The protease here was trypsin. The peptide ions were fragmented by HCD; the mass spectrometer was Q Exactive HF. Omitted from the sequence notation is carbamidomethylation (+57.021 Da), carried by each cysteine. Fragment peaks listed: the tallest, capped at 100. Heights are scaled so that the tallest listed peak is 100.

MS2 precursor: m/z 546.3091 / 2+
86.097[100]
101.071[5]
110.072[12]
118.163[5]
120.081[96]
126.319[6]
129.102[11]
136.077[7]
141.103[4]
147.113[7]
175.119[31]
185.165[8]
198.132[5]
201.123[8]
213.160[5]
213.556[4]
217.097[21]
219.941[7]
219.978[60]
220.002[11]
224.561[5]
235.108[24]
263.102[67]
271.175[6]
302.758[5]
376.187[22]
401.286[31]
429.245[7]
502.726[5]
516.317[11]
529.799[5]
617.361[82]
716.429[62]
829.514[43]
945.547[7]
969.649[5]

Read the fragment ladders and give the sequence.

A precursor at m/z 546.3091 with charge 2+ means a neutral mass of 1090.604 Da.

y ladder (C-terminus first), start = water + proton (19.018):
y1 175.119: +156.101 = R
y3 401.286: +226.167 = a gap consistent with L/I + L/I
y4 516.317: +115.031 = D
y5 617.361: +101.044 = T
y6 716.429: +99.068 = V
y7 829.514: +113.085 = L/I
How far from the last y ion to MH+? 262.10 = a gap that may be D + F, or M + M (this step gives no order)

b ladder, read from the N-terminal end, beginning with a proton (1.007):
b2 263.102: +262.095 = a gap that may be D + F, or M + M (this step gives no order)
b3 376.187: +113.085 = L/I

Putting the steps together: [262.095]LVTD[226.167]R. This is not a full sequence. Mass does not tell L from I, so L stands for either.

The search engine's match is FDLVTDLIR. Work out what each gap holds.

The gap of 262.095 is FD, calculated 262.095.
The gap of 226.167 is LI, calculated 226.168.
Total: 1090.602 Da calculated, 1090.604 Da from the precursor.

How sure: near certain, 99%
Interpreted peaks: {"175.119": "y1", "401.286": "y3", "516.317": "y4", "617.361": "y5", "716.429": "y6", "829.514": "y7", "263.102": "b2", "376.187": "b3", "271.175": "y2-NH3", "235.108": "a2", "185.165": "int. LV-CO", "201.123": "int. VT", "213.160": "int. LV", "86.097": "L/I immonium", "120.081": "F immonium"}